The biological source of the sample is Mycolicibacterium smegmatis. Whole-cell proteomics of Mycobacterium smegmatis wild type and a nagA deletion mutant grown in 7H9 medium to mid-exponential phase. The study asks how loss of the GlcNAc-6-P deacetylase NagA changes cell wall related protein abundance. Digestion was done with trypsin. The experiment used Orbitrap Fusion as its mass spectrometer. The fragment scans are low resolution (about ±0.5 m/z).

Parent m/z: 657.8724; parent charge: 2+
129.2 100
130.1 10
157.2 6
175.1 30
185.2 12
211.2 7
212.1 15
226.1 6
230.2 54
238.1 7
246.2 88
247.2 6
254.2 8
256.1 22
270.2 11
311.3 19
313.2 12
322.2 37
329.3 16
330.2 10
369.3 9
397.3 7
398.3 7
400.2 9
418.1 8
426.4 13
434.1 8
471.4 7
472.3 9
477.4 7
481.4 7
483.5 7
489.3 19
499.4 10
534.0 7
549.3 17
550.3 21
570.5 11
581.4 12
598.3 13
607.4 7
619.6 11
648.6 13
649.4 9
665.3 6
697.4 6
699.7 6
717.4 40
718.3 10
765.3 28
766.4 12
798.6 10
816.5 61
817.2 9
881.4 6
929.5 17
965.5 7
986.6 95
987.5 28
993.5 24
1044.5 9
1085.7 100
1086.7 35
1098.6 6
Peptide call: TKVGLVVEAGDAR (0.99)
PTMs: none | Chemical formula: C56H99N17O19 | Mass error: -0.1 ppm | Bonds covered: 11 of 12 | Observed mass: 1313.730 Da
Identified fragments: 175.1 is y1; 246.2 is y2; 418.1 is y4; 489.3 is y5; 717.4 is y7; 816.5 is y8; 929.5 is y9; 986.6 is y10; 1085.7 is y11; 607.4 is y12^2; 230.2 is b2; 329.3 is b3; 499.4 is b5; 697.4 is b7; 157.2 is y1-H2O; 400.2 is y4-H2O; 472.3 is y5-NH3; 212.1 is b2-H2O; 311.3 is b3-H2O; 369.3 is b4-NH3; 481.4 is b5-H2O; 581.4 is b6-NH3; 598.3 is b6 or y12-H2O^2; 718.3 is y7+i; 987.5 is y10+i; 1086.7 is y11+i